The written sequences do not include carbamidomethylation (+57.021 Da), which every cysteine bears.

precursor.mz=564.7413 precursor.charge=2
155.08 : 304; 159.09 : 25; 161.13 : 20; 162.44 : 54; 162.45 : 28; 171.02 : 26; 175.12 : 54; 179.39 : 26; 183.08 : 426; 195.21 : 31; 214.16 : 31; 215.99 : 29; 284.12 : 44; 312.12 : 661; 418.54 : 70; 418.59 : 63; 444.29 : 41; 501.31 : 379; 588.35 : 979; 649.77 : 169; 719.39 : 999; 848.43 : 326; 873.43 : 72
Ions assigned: 175.12 -> y1, 183.08 -> b2-H3PO4, 312.12 -> b3-H3PO4, 444.29 -> y4, 501.31 -> y5, 588.35 -> y6, 719.39 -> y7, 848.43 -> y8
Call: (+42.01)-S(+79.97)AEMSGGVIR - firm
Intensity explained: 80% | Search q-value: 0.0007 | Source protein: Splicing factor, arginine/serine-rich 1 (LOC113058267, A0A6P6LB86)

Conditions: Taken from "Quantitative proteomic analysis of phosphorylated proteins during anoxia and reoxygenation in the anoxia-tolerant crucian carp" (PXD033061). The sample comes from Carassius carassius. Digested with trypsin. Data acquired on Q Exactive.